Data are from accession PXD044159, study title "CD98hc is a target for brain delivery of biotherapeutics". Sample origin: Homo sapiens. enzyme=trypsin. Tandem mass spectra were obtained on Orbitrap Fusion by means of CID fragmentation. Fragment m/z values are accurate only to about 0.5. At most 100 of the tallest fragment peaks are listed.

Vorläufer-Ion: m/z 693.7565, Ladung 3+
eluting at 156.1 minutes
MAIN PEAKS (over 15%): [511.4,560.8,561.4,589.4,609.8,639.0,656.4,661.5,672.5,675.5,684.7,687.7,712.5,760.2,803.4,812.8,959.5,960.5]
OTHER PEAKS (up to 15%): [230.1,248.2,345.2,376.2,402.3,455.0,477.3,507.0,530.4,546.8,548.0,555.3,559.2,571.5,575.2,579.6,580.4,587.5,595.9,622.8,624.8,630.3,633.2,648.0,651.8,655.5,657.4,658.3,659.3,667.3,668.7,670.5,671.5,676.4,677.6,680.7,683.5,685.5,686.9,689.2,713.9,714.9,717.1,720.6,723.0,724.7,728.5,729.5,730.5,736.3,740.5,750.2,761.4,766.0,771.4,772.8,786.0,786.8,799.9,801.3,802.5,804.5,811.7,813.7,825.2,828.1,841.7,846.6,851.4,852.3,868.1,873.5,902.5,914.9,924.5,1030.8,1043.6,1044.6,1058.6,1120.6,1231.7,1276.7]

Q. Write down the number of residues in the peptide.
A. It contains 17 residues.

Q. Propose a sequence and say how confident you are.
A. [+229.1629]-HITVVELVGVFPTLIGR
Assignment confidence: 0.99

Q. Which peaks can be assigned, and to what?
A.
345.2	y3
656.4	y6
803.4	y7
902.5	y8
959.5	y9
1058.6	y10
455.0	b6++
511.4	b7++
1120.6	b8
560.8	b8++
589.4	b9++
1276.7	b10
639.0	b10++
712.5	b11++
868.1	b14++
924.5	b15++
687.7	precursor-H2O+++
657.4	y6 iso1
804.5	y7 iso1
960.5	y9 iso1